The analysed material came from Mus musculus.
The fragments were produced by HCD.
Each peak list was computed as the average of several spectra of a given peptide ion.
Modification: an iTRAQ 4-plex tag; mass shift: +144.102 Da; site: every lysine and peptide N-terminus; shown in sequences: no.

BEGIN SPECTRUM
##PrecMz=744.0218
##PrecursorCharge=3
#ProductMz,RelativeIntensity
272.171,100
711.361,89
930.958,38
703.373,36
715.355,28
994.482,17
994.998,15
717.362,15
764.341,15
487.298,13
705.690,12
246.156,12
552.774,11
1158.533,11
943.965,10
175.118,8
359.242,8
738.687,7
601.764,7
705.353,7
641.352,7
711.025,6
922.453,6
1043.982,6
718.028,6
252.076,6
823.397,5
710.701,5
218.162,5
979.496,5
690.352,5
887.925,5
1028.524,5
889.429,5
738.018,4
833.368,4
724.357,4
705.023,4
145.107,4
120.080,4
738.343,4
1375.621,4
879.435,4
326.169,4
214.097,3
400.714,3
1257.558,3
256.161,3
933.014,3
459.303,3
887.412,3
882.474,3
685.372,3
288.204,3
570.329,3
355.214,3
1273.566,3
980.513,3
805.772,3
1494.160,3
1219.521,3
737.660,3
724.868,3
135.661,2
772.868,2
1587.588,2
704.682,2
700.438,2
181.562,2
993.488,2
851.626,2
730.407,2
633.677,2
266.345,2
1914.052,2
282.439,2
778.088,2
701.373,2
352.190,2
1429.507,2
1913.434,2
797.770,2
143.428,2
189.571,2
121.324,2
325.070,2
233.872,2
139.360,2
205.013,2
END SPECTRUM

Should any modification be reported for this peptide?
Yes, the peptide is modified: phosphorylation on T15.

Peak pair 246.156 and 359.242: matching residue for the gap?
For a gap of 113.086, the match is leucine or isoleucine (L/I), with residue mass 113.084.

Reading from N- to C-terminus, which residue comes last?
Arginine [R].

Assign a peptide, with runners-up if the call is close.
TLQTDPIDSFETERT(ph)PR (secure)

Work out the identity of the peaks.
imm. F (120.08), intact tag (145.11), y1 (175.12), a1 (218.16), b1 (246.16), y4-98^2 (256.16), y2 (272.17), int. DPI (326.17), y3-98 (355.21), b2 (359.24), a3 (459.30), b3 (487.30), y9-98^2 (552.77), b4-18 (570.33), y9^2 (601.76), b5-18 (685.37), b5 (703.37), prec-98^3 (711.36), y12-98^2 (715.36), prec-18^3 (738.02), y5 (738.34), y12^2 (764.34), y13-98^2 (772.87), y14-98^2 (823.40), y15-98^2 (887.41), y15-98^2 isotope (887.93), b14^2 (889.43), b15-98^2 (930.96), y16-98^2 (943.97), b16-98^2 (979.50), b8 (1028.52)

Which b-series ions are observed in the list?
b1, b2, b3, b5, b8 and b14.